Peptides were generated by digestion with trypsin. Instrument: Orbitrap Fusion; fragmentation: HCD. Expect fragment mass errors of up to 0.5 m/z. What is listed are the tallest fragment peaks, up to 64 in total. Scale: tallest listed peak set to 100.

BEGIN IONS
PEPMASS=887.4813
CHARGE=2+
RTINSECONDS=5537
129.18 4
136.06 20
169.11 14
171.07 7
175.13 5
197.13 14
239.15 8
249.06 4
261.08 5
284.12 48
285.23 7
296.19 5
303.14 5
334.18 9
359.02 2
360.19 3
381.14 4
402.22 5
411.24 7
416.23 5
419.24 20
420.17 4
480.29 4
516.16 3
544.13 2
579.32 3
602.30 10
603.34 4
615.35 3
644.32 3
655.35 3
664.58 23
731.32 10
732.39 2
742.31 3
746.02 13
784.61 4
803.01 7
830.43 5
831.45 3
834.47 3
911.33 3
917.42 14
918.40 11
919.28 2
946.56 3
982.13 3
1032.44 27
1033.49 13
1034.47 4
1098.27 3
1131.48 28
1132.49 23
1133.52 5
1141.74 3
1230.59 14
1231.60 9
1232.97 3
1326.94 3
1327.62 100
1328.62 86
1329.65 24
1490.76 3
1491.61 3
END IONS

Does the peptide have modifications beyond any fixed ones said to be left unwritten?
The answer is no.

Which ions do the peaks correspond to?
- 175.13: y1 +R
- 731.32: y5
- 830.43: y6 +V
- 917.42: y7 +S
- 1032.44: y8 +D
- 1131.48: y9 +V
- 1230.59: y10 +V
- 1327.62: y11 +P
- 664.58: y11 2+
- 1490.76: y12 +Y
- 746.02: y12 2+
- 171.07: b2 +LG
- 284.12: b3 +L
- 544.13: b5 +YP
- 742.31: b7 +VV
- 419.24: a4
- 615.35: a6
- 136.06: Imm-Y
- 732.39: y5 M+1
- 831.45: y6 M+1
- 1033.49: y8 M+1
- 1132.49: y9 M+1
- 1231.60: y10 M+1
- 1328.62: y11 M+1

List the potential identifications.
LGLYPVVDSVQWIER
Reliability: near certain, 99%

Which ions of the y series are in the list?
y1, y5, y6, y7, y8, y9, y10, y11 and y12.